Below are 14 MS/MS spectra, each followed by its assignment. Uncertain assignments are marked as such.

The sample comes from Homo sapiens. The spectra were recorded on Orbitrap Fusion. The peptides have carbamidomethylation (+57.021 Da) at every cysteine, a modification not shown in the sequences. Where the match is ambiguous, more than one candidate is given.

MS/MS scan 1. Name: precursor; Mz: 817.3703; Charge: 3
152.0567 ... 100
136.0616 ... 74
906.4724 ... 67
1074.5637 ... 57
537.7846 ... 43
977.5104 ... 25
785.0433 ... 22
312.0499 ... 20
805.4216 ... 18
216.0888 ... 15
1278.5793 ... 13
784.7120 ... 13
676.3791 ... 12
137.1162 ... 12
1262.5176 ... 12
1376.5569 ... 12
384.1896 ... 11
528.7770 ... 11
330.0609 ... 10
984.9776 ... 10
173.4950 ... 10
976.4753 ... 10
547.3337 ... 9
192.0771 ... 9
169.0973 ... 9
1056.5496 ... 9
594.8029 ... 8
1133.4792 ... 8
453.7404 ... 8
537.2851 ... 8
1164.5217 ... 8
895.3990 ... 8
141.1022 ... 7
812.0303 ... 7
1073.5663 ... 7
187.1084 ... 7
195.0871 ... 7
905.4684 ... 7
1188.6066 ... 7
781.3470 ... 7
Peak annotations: y4 (547.3337), y5 +E (676.3791), y6 +E (805.4216), y7 +T (906.4724), y7^2 (453.7404), y8 +A (977.5104), y9 +P (1074.5637), y9^2 (537.7846), y10 +N (1188.6066), y10^2 (594.8029), y17^2 (984.9776), b2 +VS (187.1084), b10 (1133.4792), b11 +E (1262.5176), b12 +N (1376.5569), y1-H2O (137.1162), y9-H2O (1056.5496), y9-H2O^2 (528.7770), y17-NH3^2 (976.4753), b2-H2O (169.0973), b4-H3PO4 (384.1896), b12-H3PO4 (1278.5793), precursor-H3PO4^3 (784.7120), precursor-H3PO4^3 isotope (785.0433)
Ranking:
- VSQS[+79.9663]PSK[+8.0142]DSEENPATEER[+10.0083]PEK[+8.0142] (90%)
- VS[+79.9663]QSPSK[+8.0142]DSEENPATEER[+10.0083]PEK[+8.0142] (5%)

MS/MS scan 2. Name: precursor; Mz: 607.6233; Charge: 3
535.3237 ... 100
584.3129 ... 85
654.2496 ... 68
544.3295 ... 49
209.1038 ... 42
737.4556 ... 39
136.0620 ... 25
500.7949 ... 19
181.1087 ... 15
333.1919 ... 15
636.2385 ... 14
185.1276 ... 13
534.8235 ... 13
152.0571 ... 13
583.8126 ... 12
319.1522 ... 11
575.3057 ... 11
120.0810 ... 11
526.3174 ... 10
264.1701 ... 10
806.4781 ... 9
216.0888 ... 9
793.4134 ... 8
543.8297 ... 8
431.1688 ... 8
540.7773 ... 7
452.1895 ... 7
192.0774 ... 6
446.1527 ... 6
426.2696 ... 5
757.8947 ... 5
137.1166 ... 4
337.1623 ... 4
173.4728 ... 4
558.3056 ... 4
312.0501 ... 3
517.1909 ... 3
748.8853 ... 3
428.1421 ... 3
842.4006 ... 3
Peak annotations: y1 +R[+10.0083] (185.1276), y4 +GIA (426.2696), y7 +PTL (737.4556), y10^2 +PR[+10.0083]S[+79.9663] (584.3129), y15^2 (842.4006), b2 +HA (209.1038), b3 +Q (337.1623), b4 +D (452.1895), b6 +SD (654.2496), y8-H3PO4 (806.4781), y10-H3PO4^2 (535.3237), y10-H2O^2 (575.3057), y14-H3PO4^2 (757.8947), y15-H3PO4^2 (793.4134), b3-H2O (319.1522), b6-H2O (636.2385), a2 (181.1087), int PR[+10.0083] (264.1701), int PR[+10.0083]S[+79.9663] (431.1688), int QDSD (446.1527)
Ranking:
- HAQDSDPR[+10.0083]S[+79.9663]PTLGIAR[+10.0083] (98%)

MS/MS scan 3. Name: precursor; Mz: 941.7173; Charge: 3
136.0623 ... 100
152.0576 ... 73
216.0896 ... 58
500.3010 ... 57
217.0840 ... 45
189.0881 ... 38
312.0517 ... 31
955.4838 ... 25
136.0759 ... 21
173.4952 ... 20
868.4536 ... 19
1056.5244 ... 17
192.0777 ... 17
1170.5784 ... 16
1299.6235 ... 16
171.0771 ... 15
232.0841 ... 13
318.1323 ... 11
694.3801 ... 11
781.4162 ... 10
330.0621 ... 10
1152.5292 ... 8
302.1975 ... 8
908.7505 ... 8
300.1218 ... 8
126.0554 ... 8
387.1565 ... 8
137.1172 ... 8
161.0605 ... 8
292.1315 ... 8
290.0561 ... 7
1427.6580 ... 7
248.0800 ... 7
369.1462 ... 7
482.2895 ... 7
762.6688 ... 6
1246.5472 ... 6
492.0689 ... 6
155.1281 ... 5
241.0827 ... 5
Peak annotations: y1 +K[+8.0142] (155.1281), y2 +F (302.1975), y4 +PT (500.3010), y6 +GH (694.3801), y7 +S (781.4162), y8 +S (868.4536), y9 +S (955.4838), y10 +T (1056.5244), y11 +N (1170.5784), y12 +E (1299.6235), y13 +Q (1427.6580), b2 +SE (217.0840), b3 +T (318.1323), y1-H2O (137.1172), y4-H2O (482.2895), b3-H2O (300.1218), b4-H2O (387.1565), a2 (189.0881), int YQ (292.1315), Imm-Y (136.0759)
Ranking:
- SETSTS[+79.9663]DNTETYQENTSSSGHPTFK[+8.0142] (35%)
- SETS[+79.9663]TSDNTETYQENTSSSGHPTFK[+8.0142] (25%)
- SETSTSDNTET[+79.9663]YQENTSSSGHPTFK[+8.0142] (10%)
- SETSTSDNT[+79.9663]ETYQENTSSSGHPTFK[+8.0142] (10%)
- other (20%)

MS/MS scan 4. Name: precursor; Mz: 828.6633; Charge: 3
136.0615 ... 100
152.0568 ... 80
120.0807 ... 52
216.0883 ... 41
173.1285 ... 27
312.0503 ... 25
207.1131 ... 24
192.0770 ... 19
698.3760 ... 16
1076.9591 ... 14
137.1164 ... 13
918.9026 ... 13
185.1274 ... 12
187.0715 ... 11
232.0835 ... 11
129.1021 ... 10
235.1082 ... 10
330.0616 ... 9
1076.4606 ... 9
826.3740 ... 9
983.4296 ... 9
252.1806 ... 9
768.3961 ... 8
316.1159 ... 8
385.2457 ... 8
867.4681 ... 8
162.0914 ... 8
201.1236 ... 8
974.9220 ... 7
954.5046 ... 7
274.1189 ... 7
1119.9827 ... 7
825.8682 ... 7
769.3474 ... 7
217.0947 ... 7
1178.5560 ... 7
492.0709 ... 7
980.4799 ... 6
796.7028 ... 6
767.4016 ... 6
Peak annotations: nothing assigned
Ranking: no peptide assigned

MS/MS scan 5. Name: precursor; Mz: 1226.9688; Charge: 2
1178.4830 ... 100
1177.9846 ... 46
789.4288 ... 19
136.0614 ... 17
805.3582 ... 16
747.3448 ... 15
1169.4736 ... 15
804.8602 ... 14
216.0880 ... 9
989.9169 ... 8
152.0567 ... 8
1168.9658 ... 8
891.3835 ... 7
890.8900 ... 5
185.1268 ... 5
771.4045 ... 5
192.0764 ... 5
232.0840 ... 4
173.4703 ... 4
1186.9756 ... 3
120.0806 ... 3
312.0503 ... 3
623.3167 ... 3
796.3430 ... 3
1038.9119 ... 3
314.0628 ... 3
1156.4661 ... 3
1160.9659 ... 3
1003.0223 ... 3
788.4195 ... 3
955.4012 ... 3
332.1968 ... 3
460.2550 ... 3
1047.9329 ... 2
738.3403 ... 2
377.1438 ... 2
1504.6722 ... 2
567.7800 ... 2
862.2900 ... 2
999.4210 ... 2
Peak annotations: nothing assigned
Ranking: unassigned

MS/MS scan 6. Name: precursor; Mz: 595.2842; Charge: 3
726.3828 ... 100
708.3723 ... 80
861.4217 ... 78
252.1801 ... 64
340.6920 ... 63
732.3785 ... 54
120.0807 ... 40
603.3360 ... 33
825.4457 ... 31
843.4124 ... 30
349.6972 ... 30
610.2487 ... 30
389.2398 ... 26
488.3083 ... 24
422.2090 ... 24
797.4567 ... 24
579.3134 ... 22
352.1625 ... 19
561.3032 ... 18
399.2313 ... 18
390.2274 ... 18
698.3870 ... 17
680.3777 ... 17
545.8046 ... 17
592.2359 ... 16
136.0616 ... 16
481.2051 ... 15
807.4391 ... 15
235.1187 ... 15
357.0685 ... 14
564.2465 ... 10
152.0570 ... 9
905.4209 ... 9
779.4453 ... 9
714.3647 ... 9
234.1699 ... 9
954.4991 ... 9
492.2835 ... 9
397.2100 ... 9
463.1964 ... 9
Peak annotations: y2 +PK[+8.0142] (252.1801), y3 +H (389.2398), y4 +V (488.3083), y5 +D (603.3360), y6 +E (732.3785), y7 +E (861.4217), b3 +ETR[+10.0083] (397.2100), y2-H2O (234.1699), y6-H2O (714.3647), y7-H2O (843.4124), y7-H2O^2 (422.2090), b4-H2O (492.2835), b5-H3PO4 (579.3134), b6-H3PO4 (726.3828), b7-H3PO4 (825.4457), b7-H2O (905.4209), b8-H3PO4 (954.4991), int HP (235.1187), int DVH (352.1625), int EDVH (481.2051), Imm-F (120.0807)
Ranking:
- ETR[+10.0083]IS[+79.9663]FVEEDVHPK[+8.0142] (95%)

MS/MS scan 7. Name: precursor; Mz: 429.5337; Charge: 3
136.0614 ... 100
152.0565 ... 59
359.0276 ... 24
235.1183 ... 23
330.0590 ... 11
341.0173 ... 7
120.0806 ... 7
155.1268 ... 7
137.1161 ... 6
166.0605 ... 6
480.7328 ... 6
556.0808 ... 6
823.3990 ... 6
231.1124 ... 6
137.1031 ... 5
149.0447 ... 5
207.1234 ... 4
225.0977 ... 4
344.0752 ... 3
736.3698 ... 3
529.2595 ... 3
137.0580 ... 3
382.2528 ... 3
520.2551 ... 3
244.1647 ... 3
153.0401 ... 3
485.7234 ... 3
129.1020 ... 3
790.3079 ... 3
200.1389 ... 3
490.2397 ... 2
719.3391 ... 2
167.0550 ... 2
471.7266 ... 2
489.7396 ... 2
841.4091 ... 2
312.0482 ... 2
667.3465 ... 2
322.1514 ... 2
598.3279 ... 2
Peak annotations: nothing assigned
Ranking: no reliable match

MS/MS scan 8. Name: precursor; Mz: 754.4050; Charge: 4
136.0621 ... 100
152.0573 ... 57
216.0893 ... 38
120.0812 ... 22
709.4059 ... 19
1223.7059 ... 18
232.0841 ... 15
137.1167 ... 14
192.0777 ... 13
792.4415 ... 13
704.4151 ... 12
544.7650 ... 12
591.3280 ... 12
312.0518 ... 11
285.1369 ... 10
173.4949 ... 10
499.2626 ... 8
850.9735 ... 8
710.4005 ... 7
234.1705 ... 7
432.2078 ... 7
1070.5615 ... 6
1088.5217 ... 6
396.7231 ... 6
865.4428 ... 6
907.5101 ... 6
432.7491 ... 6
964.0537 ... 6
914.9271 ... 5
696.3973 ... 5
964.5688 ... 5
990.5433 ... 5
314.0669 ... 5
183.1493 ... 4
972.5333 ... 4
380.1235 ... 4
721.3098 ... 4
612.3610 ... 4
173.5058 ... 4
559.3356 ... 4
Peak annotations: nothing assigned
Ranking: unidentified

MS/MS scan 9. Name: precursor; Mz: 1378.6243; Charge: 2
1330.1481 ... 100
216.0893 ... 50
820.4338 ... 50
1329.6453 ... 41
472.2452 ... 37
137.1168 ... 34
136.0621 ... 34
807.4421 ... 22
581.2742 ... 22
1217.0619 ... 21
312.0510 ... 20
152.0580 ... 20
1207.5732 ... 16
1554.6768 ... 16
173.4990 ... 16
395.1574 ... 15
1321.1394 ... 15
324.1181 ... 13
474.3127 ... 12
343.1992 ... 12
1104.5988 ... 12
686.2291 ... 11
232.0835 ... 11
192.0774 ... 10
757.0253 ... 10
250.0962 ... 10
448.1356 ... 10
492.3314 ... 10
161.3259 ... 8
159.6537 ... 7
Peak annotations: nothing assigned
Ranking: no reliable match

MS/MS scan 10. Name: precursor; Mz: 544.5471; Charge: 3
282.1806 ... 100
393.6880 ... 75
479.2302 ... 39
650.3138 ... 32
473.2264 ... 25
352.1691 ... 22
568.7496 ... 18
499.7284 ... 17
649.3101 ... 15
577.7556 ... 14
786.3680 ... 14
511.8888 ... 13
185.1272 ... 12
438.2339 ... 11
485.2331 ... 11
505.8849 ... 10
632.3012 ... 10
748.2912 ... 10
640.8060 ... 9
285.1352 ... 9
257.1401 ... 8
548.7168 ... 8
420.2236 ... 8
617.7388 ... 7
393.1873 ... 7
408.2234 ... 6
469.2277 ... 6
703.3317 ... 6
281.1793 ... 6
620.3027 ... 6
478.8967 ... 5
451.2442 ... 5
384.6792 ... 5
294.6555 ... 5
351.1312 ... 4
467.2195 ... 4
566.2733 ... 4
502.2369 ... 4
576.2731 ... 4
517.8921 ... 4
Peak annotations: y1 +R[+10.0083] (185.1272), y2 +P (282.1806), y6 (748.2912), b2 +HF (285.1352), b3 +R[+10.0083] (451.2442), b4^2 +H (294.6555), b5 +D (703.3317), b5^2 (352.1691), b8^2 +T[+79.9663]PD (548.7168), y4-H3PO4 (438.2339), y6-H3PO4 (650.3138), b6-H3PO4 (786.3680), b6-H3PO4^2 (393.6880), b8-H3PO4^2 (499.7284), a2 (257.1401), precursor-H3PO4^3 (511.8888), int FR[+10.0083]HD (566.2733)
Ranking:
- HFR[+10.0083]HDT[+79.9663]PDSS[+79.9663]PR[+10.0083] (85%)
- HFR[+10.0083]HDT[+79.9663]PDS[+79.9663]SPR[+10.0083] (15%)

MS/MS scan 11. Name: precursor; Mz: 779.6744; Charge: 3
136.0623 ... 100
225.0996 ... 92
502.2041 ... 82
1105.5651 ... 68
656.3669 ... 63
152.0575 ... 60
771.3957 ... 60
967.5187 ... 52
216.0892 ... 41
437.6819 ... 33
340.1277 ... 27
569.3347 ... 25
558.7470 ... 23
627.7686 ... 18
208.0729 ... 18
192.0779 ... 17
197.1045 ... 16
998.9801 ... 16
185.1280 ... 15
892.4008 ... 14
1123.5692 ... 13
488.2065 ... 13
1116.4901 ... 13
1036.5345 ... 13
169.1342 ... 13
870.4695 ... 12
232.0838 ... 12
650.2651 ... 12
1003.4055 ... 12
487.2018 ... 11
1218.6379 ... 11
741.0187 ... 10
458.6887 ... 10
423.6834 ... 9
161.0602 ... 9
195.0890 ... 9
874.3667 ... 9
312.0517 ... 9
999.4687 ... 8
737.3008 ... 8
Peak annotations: y1 +R[+10.0083] (185.1280), y5 (569.3347), y6 +S (656.3669), y7 +D (771.3957), y8 +V (870.4695), y9 +P (967.5187), y17^2 (999.4687), b2 +SH (225.0996), b3 +D (340.1277), b4 +F (487.2018), b5 +Y (650.2651), b6 +S (737.3008), b7 +H (874.3667), b7^2 (437.6819), b8 +E (1003.4055), b8^2 (502.2041), b9 +L (1116.4901), b9^2 (558.7470), y10-H3PO4 (1036.5345), y11-H3PO4 (1123.5692), a2 (197.1045)
Ranking:
- SHDFYSHELSS[+79.9663]PVDSPSSLR[+10.0083] (95%)

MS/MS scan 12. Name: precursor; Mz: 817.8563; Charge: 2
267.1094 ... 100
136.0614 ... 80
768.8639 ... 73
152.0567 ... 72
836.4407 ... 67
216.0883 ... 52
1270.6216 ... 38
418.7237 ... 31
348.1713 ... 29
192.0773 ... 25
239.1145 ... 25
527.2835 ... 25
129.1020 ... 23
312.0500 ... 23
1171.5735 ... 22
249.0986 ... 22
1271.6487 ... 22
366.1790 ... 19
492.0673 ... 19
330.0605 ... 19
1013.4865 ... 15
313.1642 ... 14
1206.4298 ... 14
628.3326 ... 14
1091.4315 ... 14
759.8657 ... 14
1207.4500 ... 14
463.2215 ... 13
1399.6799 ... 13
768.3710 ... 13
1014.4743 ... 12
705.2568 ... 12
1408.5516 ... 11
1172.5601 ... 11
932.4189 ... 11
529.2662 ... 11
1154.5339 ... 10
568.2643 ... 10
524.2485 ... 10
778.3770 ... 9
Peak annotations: nothing assigned
Ranking: not identified

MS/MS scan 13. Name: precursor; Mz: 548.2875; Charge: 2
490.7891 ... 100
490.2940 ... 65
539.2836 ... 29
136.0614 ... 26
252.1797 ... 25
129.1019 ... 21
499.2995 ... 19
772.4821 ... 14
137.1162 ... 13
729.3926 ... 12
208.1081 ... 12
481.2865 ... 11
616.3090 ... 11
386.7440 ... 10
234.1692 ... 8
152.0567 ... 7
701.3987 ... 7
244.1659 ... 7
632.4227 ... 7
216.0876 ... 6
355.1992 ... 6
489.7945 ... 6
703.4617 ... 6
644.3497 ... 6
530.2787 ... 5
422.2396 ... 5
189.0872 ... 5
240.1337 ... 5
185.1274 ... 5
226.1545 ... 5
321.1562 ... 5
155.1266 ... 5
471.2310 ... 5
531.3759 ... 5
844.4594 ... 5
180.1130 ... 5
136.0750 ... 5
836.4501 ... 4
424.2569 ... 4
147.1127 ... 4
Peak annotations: y1 +K[+8.0142] (155.1266), y2 +P (252.1797), y4 +R[+10.0083]L (531.3759), y5 +T (632.4227), y6 +A (703.4617), b8^2 (471.2310), y1-H2O (137.1162), y2-H2O (234.1692), y7-H3PO4 (772.4821), y7-H3PO4^2 (386.7440), b2-H2O (208.1081), b8-H3PO4^2 (422.2396), precursor-H3PO4^2 (499.2995), precursor-H2O^2 (539.2836)
Ranking:
- QPS[+79.9663]ATR[+10.0083]LPK[+8.0142] (99%)

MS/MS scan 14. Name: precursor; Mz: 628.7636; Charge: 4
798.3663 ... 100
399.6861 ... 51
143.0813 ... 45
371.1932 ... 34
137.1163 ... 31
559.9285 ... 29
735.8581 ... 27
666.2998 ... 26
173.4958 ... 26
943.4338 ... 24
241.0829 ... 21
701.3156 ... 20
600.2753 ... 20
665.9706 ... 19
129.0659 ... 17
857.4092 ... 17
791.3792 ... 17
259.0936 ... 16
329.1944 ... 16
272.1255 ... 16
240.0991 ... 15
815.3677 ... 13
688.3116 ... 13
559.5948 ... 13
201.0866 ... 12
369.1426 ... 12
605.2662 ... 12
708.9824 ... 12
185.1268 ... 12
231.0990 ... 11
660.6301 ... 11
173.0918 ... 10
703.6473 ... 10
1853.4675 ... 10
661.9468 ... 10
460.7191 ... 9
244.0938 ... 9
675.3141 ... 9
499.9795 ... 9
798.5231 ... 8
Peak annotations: nothing assigned
Ranking: not identified